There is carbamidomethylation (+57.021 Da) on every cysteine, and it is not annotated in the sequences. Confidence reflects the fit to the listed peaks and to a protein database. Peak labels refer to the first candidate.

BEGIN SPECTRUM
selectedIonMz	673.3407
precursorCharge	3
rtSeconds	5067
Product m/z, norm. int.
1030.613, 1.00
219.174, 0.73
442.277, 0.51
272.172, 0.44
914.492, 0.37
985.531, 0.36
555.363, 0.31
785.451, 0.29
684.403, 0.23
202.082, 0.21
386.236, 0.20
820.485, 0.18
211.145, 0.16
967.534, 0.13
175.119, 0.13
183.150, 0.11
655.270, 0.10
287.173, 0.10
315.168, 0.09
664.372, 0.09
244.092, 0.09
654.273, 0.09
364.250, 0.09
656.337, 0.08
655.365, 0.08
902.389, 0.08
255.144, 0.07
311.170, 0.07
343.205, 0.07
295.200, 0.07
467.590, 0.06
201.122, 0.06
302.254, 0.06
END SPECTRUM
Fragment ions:
  175.119 y1 +R
  272.172 y2 +P
  442.277 y4 +GI
  555.363 y5 +L
  684.403 y6 +E
  785.451 y7 +T
  914.492 y8 +E
  985.531 y9 +A
  244.092 b2 +EN
  255.144 y2-NH3
  654.273 b6-H2O
  902.389 b8-H2O
  183.150 int(IP-CO)
  211.145 int(IP)
Candidates, best first:
1. ENLEDAFTIAETELGIPR [near certain]
Mods: none
Molecular formula: C88H140N22O32
Matched intensity: 48%
Backbone bonds with an ion: 9 of 17
Species: Homo sapiens
Neutral mass: 2017.000 Da

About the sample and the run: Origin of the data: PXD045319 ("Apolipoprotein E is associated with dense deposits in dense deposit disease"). Origin (species): Homo sapiens. Conditions of this sample: material: laser-microdissected glomeruli (FFPE kidney biopsy); clinical group: C3 glomerulonephritis. Proteins were digested with trypsin.